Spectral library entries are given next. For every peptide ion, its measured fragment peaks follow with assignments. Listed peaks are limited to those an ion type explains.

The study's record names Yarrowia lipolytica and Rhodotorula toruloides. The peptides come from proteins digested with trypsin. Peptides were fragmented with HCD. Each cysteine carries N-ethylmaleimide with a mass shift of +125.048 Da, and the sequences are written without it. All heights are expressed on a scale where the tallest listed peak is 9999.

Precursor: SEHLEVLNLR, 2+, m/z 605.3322
110.071:5325 imm(H)
175.119:1526 y(1)
223.155:1003 internal HL-CO
251.151:1247 internal HL
336.130:2322 b(3)-H2O
354.142:6444 b(3)
467.229:1883 b(4)
497.297:8499 y(8)^2
515.332:1735 y(4)
596.333:1212 p-H2O^2
614.406:2472 y(5)
743.445:9578 y(6)
856.531:9999 y(7)
993.579:1113 y(8)
P(correct): 99%

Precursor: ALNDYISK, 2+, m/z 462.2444
129.101:627 y(1)-H2O
130.085:332 y(1)-NH3
136.075:666 imm(Y)
147.112:903 y(1)
157.132:7870 a(2)
185.127:2118 b(2)
216.135:239 y(2)-H2O
228.133:224 internal LN
230.076:432 internal ND
234.144:1529 y(2)
279.096:143 internal DY
299.170:209 b(3)
347.228:723 y(3)
393.139:1943 internal NDY
426.730:444 y(7)^2
506.224:599 internal LNDY
510.290:1124 y(4)
625.319:1361 y(5)
721.352:286 y(6)-H2O
722.334:1061 y(6)-NH3
739.360:9999 y(6)
835.421:165 y(7)-NH3
852.444:823 y(7)
P(correct): 99%

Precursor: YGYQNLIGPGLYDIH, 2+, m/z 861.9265
110.070:312 imm(H)
136.075:1769 imm(Y)
156.076:1637 y(1)
221.091:373 b(2)
243.108:341 internal QN
269.160:1094 y(2)
292.128:673 internal YQ
341.217:196 internal NLI
349.149:292 internal GYQ
356.192:415 internal QNL
384.188:640 y(3)
406.171:277 internal YQN
512.213:875 b(4)
519.255:218 internal YQNL
546.255:668 internal PGLYD
547.250:1043 y(4)
609.230:1147 b(5)-NH3
626.258:493 b(5)
659.338:242 internal PGLYDI
660.334:254 y(5)
661.349:219 y(12)-H2O^2
711.345:565 a(6)
722.313:1421 b(6)-NH3
739.339:1554 b(6)
814.407:3117 y(7)
824.427:406 a(7)
835.397:664 b(7)-NH3
852.423:931 b(7)
853.416:944 p-NH3^2
871.429:9999 y(8)
892.419:224 b(8)-NH3
909.443:298 b(8)
966.500:292 y(9)-H2O
984.513:4965 y(9)
1097.596:1187 y(10)
1211.638:1753 y(11)
1322.672:373 y(12)-NH3
P(correct): 99%